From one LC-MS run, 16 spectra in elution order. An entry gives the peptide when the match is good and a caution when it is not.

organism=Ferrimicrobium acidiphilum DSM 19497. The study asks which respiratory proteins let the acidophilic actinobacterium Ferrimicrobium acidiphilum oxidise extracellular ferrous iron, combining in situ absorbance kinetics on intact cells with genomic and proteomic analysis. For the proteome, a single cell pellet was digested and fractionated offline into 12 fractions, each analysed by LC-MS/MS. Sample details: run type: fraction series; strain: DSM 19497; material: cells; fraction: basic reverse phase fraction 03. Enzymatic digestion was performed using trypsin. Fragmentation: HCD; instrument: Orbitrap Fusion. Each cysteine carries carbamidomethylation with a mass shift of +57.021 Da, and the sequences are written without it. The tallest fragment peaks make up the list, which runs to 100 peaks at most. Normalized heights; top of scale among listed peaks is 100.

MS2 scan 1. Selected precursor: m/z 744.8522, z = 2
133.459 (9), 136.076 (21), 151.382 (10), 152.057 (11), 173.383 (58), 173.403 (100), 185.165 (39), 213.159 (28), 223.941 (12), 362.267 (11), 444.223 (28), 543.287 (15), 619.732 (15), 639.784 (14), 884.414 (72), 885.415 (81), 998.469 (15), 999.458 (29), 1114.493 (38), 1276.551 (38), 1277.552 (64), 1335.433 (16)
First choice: VLYDNPN[Deamidated]EVGPDR
ID confidence: highly likely
Other possibilities: nothing close
Mods: deamidation on N7 | Chemical formula: C64H97N17O24 | Monoisotopic mass: 1487.6892 Da | Neutral mass: 1487.690 Da
Ion assignments:
y8 isotope: 885.42
y8: 884.41
a2: 185.17
y11: 1276.55
b2: 213.16
y4: 444.22
immonium Y: 136.08
y9: 998.47
y5: 543.29

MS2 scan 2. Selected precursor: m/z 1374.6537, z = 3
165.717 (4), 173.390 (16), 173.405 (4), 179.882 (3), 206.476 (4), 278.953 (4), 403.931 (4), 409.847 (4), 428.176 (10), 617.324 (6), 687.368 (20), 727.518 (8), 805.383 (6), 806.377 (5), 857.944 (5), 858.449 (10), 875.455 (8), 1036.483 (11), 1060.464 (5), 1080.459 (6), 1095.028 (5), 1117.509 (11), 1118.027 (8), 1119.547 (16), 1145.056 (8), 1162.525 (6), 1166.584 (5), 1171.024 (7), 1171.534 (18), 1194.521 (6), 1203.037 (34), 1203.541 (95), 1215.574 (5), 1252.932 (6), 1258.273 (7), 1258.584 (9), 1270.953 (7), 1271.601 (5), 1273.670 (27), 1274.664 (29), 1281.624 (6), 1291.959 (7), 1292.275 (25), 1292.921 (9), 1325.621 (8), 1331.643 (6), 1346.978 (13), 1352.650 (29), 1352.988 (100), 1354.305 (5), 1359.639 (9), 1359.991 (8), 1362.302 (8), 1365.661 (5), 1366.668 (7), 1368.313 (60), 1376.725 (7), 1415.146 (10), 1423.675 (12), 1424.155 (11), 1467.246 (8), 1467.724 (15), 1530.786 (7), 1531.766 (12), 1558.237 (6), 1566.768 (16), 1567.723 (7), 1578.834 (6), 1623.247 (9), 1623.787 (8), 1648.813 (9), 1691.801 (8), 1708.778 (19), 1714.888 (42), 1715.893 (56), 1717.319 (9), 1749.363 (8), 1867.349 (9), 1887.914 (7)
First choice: FVTEM[Oxidation]NSYAQ[Deamidated]SLGLHHTHYGDPSGVTPSTLSTPSDQLK selected as M+2
ID confidence: more likely than not
Other possibilities: FVTEM[Oxidation]NSYAQSLGLHHTHYGDPSGVTPSTLSTPSDQLK selected as M+3, less likely; FVTEM[Oxidation]N[Deamidated]SYAQSLGLHHTHYGDPSGVTPSTLSTPSDQLK selected as M+2, less likely
Neutral mass: 4120.939 Da (M+2 peak)
Ion assignments, assuming the first:
precursor-CH4SO+++ isotope: 1352.99
b21++: 1203.54
precursor-NH3+++: 1368.31
y17 isotope: 1715.89
y17: 1714.89
y12 isotope: 1274.66
precursor-CH4SO+++: 1352.65
y12: 1273.67
y6: 687.37
b32-NH3++: 1708.78
y30++: 1566.77
b26++: 1424.16
b19++: 1117.51
y17++ isotope: 858.45
internal PSDQ: 428.18
b26-H2O++: 1415.15
b32++: 1717.32
b30++: 1623.25
y32++: 1691.80
y8: 875.46
y26++: 1366.67
y15: 1530.79
y24++: 1281.62
b21-H2O++: 1194.52
y30-NH3++: 1558.24
y17++: 857.94

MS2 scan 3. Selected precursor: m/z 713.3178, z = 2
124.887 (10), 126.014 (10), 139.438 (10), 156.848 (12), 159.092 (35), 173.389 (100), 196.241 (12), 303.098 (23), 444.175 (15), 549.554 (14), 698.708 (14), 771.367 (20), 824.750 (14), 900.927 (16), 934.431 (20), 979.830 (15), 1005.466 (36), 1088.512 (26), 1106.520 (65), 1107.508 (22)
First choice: DAEREGIYATWD
ID confidence: highly likely
Other possibilities: nothing close
Mods: none | Chemical formula: C62H88N16O23 | Monoisotopic mass: 1424.6208 Da | Neutral mass: 1424.621 Da
Ion assignments:
b10: 1106.52
b9: 1005.47
immonium W: 159.09
b10-H2O: 1088.51
b7: 771.37
b8: 934.43

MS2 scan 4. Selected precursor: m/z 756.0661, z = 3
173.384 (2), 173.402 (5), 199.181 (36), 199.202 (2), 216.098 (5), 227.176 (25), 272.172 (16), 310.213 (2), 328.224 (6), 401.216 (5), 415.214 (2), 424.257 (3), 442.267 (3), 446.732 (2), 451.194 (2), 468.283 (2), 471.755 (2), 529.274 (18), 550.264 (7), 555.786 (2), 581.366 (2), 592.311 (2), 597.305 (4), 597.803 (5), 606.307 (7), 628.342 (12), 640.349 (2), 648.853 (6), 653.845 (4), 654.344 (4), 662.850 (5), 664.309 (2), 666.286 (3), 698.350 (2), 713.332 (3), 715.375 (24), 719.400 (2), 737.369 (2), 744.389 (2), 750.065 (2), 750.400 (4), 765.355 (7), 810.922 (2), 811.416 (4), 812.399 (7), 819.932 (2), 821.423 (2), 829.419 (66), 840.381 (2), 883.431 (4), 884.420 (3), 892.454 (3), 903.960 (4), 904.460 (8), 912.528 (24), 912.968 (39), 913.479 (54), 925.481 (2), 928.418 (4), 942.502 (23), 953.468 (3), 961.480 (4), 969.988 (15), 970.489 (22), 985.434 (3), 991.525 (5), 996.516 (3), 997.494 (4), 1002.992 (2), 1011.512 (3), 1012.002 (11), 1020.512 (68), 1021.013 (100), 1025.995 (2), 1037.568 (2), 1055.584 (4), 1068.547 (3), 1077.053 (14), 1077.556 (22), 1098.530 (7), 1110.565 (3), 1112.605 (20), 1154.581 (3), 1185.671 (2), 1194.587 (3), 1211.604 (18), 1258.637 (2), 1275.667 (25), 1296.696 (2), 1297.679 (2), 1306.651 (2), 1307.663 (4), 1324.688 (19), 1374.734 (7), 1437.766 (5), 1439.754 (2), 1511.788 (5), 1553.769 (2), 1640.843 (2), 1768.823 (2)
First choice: ILTNPSQ[Deamidated]HVYGLINSVQEPR
ID confidence: almost certain
Other possibilities: nothing close
Mods: deamidation on Q7 | Chemical formula: C100H160N28O32 | Monoisotopic mass: 2265.1753 Da | Neutral mass: 2265.176 Da
Ion assignments:
y18++ isotope: 1021.01
y18++: 1020.51
y7: 829.42
y16++: 912.97
a2: 199.18
y11: 1275.67
b2: 227.18
y6: 715.38
y8: 942.50
y19++ isotope: 1077.56
y17++ isotope: 970.49
y10: 1112.61
b12: 1324.69
y4: 529.27
b11: 1211.60
y2: 272.17
y17++: 969.99
y19++: 1077.05
y5: 628.34
y18-NH3++: 1012.00
y16-NH3++: 904.46
y12: 1374.73
internal PSQ[Deamidated]HV: 550.26
y7-NH3: 812.40
b11++: 606.31
b3: 328.22
y3: 401.22
b11-H2O++ isotope: 597.80
y13: 1511.79
b9: 991.53
internal TN: 216.10
b12++: 662.85
b13: 1437.77
precursor-H2O+++ isotope: 750.40
b12-H2O++ isotope: 654.34
b12-H2O++: 653.85
b11-H2O++: 597.31
y9: 1055.58
y17-NH3++: 961.48
b12-NH3: 1307.66
y16-H2O++: 903.96
b15-H2O++ isotope: 811.42
y18-H2O++: 1011.51
y19-NH3++: 1068.55
b10: 1154.58
b8: 892.45
b11-NH3: 1194.59
internal PSQ[Deamidated]HVY: 713.33
b4-H2O: 424.26
b4: 442.27
b15-H2O++: 810.92
y11-NH3: 1258.64
precursor-H2O+++: 750.07
y8-NH3: 925.48
internal PSQ[Deamidated]H: 451.19
b3-H2O: 310.21
y8++: 471.76
y7++: 415.21
y6-NH3: 698.35
a12: 1296.70
b8++: 446.73
y9-H2O: 1037.57
b15++: 819.93
y14: 1640.84

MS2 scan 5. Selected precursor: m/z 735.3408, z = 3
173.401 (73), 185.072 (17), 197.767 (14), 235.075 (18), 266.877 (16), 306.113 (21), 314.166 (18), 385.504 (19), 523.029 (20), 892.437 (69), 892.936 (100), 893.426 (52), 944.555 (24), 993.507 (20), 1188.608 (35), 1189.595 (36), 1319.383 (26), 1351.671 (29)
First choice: SM[Oxidation]ANPTFSYGPNSFFQHVR selected as M+1
ID confidence: highly likely
Other possibilities: nothing close
Mods: oxidation on M2 | Chemical formula: C99H139N27O29S | Monoisotopic mass: 2201.9953 Da | Neutral mass: 2203.001 Da (M+1 peak)
Ion assignments:
y15++ isotope: 892.94
y15++: 892.44
y10: 1188.61
y11: 1351.67
b3: 306.11
b2: 235.08

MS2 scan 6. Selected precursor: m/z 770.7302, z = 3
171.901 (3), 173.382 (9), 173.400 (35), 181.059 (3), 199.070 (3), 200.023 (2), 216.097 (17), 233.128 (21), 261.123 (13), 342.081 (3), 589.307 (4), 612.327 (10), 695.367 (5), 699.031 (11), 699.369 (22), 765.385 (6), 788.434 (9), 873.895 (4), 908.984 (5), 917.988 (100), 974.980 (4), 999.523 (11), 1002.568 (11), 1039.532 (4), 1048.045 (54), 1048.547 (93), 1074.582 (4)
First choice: TNPYPYSVTAAKN[Deamidated]LLTSHGFK
ID confidence: about even
Other possibilities: nothing close
Neutral mass: 2309.169 Da
Ion assignments:
y17++: 917.99
y19++ isotope: 1048.55
y19++: 1048.05
y19+++ isotope: 699.37
internal PY-CO: 233.13
b2: 216.10
internal PY: 261.12
y18++: 999.52
y19+++: 699.03
y17-H2O++: 908.98
y19-NH3++: 1039.53
b2-NH3: 199.07

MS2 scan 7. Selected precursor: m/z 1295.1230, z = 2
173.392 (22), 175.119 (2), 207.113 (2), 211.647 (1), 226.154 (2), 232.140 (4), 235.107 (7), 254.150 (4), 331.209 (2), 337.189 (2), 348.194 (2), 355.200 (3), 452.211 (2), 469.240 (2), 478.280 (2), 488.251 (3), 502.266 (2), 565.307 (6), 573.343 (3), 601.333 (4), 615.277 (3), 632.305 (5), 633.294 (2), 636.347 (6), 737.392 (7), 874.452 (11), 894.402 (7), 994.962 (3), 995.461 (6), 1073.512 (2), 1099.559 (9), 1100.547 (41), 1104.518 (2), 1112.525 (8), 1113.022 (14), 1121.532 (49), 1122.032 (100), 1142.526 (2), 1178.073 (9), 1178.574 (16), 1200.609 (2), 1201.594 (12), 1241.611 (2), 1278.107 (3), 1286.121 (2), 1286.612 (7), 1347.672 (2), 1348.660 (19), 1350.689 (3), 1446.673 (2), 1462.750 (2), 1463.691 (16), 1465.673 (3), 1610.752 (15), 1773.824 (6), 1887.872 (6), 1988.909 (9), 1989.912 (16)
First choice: YALPGVTNYFDFTPQ[Deamidated]HTASFVGR
ID confidence: almost certain
Other possibilities: nothing close
Mods: deamidation on Q15 | Chemical formula: C121H169N29O35 | Monoisotopic mass: 2588.2336 Da | Neutral mass: 2588.231 Da
Ion assignments:
y20++ isotope: 1122.03
y20++: 1121.53
y10: 1100.55
y12: 1348.66
y21++ isotope: 1178.57
y17 isotope: 1989.91
y13: 1463.69
y14: 1610.75
y20-NH3++: 1113.02
y11: 1201.59
y8: 874.45
y17: 1988.91
y21++: 1178.07
y20-H2O++: 1112.53
b2: 235.11
precursor-NH3++: 1286.61
y7: 737.39
y15: 1773.82
y16: 1887.87
y6: 636.35
y17++ isotope: 995.46
y5: 565.31
internal PGVTNY: 632.31
internal PGV: 254.15
b6: 601.33
y2: 232.14
y17++: 994.96
internal PGVT: 355.20
a6: 573.34
internal PGVTN: 469.24
b5: 502.27
precursor-H2O++: 1286.12
b3: 348.19
y13-NH3: 1446.67
y4: 478.28
a2: 207.11
y1: 175.12
y3: 331.21

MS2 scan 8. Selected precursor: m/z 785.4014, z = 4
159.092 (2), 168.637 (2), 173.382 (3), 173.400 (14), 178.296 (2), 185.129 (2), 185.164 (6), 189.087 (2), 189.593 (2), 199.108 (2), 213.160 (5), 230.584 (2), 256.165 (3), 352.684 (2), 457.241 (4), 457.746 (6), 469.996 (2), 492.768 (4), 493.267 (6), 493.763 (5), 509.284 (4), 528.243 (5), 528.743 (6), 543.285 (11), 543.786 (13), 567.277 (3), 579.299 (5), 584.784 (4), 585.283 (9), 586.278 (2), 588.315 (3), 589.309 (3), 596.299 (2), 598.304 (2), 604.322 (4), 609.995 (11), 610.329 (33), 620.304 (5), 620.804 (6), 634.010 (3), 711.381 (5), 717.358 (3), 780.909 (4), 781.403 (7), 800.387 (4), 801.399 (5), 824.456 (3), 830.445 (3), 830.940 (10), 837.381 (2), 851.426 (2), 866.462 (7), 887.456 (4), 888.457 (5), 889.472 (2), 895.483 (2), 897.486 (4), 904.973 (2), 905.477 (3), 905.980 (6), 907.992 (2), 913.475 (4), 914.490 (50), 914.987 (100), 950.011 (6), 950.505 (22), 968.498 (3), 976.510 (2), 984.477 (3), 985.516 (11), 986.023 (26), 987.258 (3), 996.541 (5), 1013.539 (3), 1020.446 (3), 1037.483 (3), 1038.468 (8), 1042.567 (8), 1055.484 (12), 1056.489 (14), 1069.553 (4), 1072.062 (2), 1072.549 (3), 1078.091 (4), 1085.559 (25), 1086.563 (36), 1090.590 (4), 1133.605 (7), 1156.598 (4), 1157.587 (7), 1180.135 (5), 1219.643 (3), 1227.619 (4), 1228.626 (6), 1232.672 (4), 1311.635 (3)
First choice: STTNNYVGFALAAPAVAQ[Deamidated]EVHTALTTPQHK
ID confidence: highly likely
Other possibilities: nothing close
Mods: deamidation on Q18 | Chemical formula: C139H216N38O45 | Monoisotopic mass: 3137.5782 Da | Neutral mass: 3137.576 Da
Ion assignments:
y17++: 914.99
y5: 610.33
y19++: 986.02
y18++: 950.51
b10 isotope: 1056.49
b10: 1055.48
y15++: 830.94
b10-NH3: 1038.47
y20++: 1042.57
y10: 1133.61
y16++: 866.46
y14++: 781.40
y17-H2O++: 905.98
y6: 711.38
y23++: 1180.14
y9: 996.54
y4: 509.28
y21++: 1078.09
y21-NH3++: 1069.55
precursor-H2O++++: 780.91
y11: 1232.67
y18+++: 634.01
b10-H2O: 1037.48
y7: 824.46
internal ALA: 256.17
b8: 837.38
y8: 895.48
internal AL: 185.13
b2: 189.09
internal TP: 199.11

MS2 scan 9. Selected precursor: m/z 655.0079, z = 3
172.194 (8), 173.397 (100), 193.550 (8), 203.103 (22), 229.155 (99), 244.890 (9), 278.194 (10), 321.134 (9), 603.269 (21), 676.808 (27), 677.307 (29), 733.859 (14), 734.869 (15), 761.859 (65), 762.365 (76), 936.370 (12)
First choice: LHDTDHSGGWVFIGLVPL
ID confidence: about even
Other possibilities: nothing close
Neutral mass: 1962.002 Da
Ion assignments:
y2: 229.16
b14++ isotope: 762.37
b14++: 761.86
b12++ isotope: 677.31
b12++: 676.81
b11++: 603.27

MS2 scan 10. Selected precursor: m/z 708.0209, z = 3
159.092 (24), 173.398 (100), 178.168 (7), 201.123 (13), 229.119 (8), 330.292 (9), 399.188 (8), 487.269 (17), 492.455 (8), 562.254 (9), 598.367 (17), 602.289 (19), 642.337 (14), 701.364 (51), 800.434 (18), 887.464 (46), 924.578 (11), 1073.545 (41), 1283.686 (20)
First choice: DLSTYATSPIWSVVDGPWK
ID confidence: highly likely
Other possibilities: nothing close
Mods: none | Chemical formula: C99H144N22O30 | Monoisotopic mass: 2121.0419 Da | Neutral mass: 2121.041 Da
Ion assignments:
y6: 701.36
y8: 887.46
y9: 1073.55
immonium W: 159.09
y11: 1283.69
y5: 602.29
y7: 800.43
y4: 487.27
y11++: 642.34
a2: 201.12
b5-H2O: 562.25
b2: 229.12
b4-H2O: 399.19

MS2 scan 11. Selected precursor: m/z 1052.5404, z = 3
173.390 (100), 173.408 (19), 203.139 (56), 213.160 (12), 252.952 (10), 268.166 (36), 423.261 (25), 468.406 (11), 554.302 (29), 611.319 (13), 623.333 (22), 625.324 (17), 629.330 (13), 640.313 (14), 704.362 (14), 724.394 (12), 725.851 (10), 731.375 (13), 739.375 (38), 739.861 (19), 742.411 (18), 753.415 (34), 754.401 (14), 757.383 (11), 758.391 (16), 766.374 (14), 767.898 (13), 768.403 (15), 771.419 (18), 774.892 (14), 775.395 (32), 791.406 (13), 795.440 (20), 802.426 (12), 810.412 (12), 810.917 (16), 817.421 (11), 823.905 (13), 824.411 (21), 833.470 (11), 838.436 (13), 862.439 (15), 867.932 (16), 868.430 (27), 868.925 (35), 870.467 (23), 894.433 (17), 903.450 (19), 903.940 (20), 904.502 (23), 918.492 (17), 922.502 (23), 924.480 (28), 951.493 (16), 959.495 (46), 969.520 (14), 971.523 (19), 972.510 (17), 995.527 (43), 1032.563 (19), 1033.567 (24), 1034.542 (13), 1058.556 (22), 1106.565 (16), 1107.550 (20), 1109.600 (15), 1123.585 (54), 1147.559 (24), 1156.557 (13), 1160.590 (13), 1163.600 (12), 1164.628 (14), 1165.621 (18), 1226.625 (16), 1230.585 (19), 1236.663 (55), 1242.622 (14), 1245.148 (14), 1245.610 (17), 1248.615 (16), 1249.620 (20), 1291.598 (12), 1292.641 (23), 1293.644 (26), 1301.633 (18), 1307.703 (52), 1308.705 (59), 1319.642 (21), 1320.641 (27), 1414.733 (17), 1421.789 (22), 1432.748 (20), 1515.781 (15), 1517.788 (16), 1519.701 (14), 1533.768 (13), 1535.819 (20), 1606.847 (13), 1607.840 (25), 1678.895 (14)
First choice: ILMHQPLAQMQ[Deamidated]GQAADIAIQAEQIMYLK selected as M+1
ID confidence: highly likely
Other possibilities: nothing close
Mods: deamidation on Q11 | Chemical formula: C139H228N36O41S3 | Monoisotopic mass: 3153.6025 Da | Neutral mass: 3154.599 Da (M+1 peak)
Ion assignments:
y11 isotope: 1308.71
y10: 1236.66
y9: 1123.59
y11: 1307.70
y8: 995.53
b13++: 739.38
b16++ 2nd isotope: 868.93
b14++ isotope: 775.40
y4: 554.30
y7: 924.48
b16++ isotope: 868.43
b11 isotope: 1293.64
y3: 423.26
y14 isotope: 1607.84
b9 isotope: 1033.57
b8: 904.50
b11: 1292.64
b5: 623.33
y6: 795.44
b21-NH3++: 1107.55
y13: 1535.82
b9: 1032.56
b15++ isotope: 810.92
b16++: 867.93
y9-NH3: 1106.57
y13-H2O: 1517.79
y13++: 768.40
b14++: 774.89
b14-NH3++: 766.37
y14: 1606.85
b15++: 810.41
b10: 1163.60
b7: 833.47

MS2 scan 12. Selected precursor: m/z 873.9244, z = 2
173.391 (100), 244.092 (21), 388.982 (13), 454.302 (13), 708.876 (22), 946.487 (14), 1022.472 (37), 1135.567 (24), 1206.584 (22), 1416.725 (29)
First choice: DQSPLALFYN[Deamidated]TAMFK
ID confidence: more likely than not
Other possibilities: nothing close
Neutral mass: 1745.834 Da
Ion assignments:
y8: 1022.47
y12: 1416.73
y9: 1135.57
y10: 1206.58
y12++: 708.88
b2: 244.09

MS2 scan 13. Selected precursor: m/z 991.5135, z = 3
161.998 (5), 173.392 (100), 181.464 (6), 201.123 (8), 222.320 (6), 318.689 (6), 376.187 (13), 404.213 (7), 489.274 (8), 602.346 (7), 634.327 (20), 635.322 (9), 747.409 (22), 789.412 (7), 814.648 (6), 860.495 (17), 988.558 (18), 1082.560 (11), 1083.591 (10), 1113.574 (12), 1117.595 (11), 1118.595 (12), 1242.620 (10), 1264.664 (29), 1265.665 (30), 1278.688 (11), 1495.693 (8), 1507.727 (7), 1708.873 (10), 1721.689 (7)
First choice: DIFLLQSHAGPVNDSIFEQLIMVDAAK selected as M+1
ID confidence: almost certain
Other possibilities: nothing close
Mods: none | Chemical formula: C134H211N33O41S | Monoisotopic mass: 2970.5161 Da | Neutral mass: 2971.519 Da (M+1 peak)
Ion assignments:
y11 isotope: 1265.67
y11: 1264.66
y7: 747.41
y6: 634.33
y9: 988.56
y8: 860.50
b3: 376.19
y10 isotope: 1118.60
b12: 1278.69
y10: 1117.60
b10: 1082.56
a2: 201.12
b4: 489.27
b5: 602.35
b14: 1507.73
y4: 404.21

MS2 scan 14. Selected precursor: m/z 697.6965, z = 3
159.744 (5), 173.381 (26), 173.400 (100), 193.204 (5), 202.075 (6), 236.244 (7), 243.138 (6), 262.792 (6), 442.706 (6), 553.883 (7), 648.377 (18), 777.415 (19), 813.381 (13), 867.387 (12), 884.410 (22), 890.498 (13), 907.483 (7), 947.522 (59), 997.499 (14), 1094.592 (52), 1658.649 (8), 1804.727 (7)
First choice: EAALNGGEAAIFGLEGW[Dioxidation]LLK
ID confidence: less likely
Other possibilities: nothing close
Neutral mass: 2090.068 Da
Ion assignments:
y8: 947.52
y9: 1094.59
b10: 884.41
y6: 777.42
y5: 648.38
b11: 997.50
b9: 813.38
y7: 890.50
b10-NH3: 867.39

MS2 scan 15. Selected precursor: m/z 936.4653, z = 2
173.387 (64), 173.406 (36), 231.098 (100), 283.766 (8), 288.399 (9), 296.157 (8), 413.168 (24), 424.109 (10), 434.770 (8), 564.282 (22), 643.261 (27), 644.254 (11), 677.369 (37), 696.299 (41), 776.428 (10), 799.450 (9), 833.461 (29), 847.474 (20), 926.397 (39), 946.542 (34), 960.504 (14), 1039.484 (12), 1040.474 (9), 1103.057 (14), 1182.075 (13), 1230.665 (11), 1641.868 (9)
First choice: AVVPFYGVIPWPDAEPD
ID confidence: highly likely
Other possibilities: nothing close
Mods: none | Chemical formula: C91H126N18O25 | Monoisotopic mass: 1870.9142 Da | Neutral mass: 1870.916 Da
Ion assignments:
y2: 231.10
internal PWPDAE: 696.30
y8: 926.40
b6: 677.37
b9: 946.54
b8: 833.46
y6: 643.26
y4-H2O: 413.17
internal PFYGV: 564.28
y9: 1039.48

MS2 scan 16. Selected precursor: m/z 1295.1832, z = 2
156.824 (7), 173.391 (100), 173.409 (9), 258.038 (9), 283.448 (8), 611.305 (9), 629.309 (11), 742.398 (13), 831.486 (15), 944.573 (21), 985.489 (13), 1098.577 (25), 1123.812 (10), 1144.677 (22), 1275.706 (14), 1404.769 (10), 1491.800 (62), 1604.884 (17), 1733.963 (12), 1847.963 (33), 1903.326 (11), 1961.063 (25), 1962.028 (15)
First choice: ADVQ[Deamidated]TLLDQISEMTVIELSELLK
ID confidence: more likely than not
Other possibilities: nothing close
Neutral mass: 2588.352 Da
Ion assignments:
y13: 1491.80
y16: 1847.96
b10: 1098.58
y17: 1961.06
y10: 1144.68
y8: 944.57
y14: 1604.88
y7: 831.49
y11: 1275.71
b9: 985.49
b7: 742.40
b6: 629.31
y12: 1404.77
b6-H2O: 611.31